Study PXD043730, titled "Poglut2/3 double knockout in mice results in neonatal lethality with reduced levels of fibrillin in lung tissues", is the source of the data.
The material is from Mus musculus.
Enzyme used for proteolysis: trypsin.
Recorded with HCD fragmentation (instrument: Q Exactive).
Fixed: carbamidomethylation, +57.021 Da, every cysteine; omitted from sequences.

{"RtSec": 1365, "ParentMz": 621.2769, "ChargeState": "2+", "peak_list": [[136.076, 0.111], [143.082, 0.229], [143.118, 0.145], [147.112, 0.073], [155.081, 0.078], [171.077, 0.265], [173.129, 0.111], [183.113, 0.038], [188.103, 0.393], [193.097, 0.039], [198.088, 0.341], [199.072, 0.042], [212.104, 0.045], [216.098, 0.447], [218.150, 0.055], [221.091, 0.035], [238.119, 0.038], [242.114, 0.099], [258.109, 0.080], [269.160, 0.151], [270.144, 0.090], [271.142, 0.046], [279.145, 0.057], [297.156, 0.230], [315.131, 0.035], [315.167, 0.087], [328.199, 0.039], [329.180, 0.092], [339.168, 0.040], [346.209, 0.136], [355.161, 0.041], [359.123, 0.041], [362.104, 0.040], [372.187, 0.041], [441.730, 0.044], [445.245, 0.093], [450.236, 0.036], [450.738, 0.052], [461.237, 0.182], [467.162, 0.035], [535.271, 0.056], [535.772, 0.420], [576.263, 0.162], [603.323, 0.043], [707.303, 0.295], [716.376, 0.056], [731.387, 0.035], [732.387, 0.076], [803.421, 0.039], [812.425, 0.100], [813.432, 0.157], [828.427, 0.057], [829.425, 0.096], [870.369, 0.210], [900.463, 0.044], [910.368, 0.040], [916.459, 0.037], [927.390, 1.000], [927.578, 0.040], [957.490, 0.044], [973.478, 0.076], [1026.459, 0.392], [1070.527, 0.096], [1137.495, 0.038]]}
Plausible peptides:
1) NTVGYMDDQAK 0.99
Calculated mass: 1240.5394 Da
Mass error: -0.1 ppm
Share of listed intensity explained: 59%
Bond coverage: 9 of 10
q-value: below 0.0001
From protein: Collagen alpha-2(V) chain (Col5a2, Q3U962)
Measured neutral mass: 1240.539 Da
Fragment ions:
136.076,immonium Y
147.112,y1+
188.103,a2+
193.097,internal-GY-CO
198.088,b2-H2O+
199.072,b2-NH3+
216.098,b2+
218.150,y2+
221.091,internal-GY
297.156,b3-H2O+
315.131,internal-DQA
315.167,b3+
328.199,y3-H2O+
329.180,y3-NH3+
346.209,y3+
355.161,b4-NH3+
359.123,internal-DDQ
362.104,internal-MDD
372.187,b4+
461.237,y4+
467.162,internal-GYMD
576.263,y5+
707.303,y6+
870.369,y7+
910.368,y8-NH3+
927.390,y8+
1026.459,y9+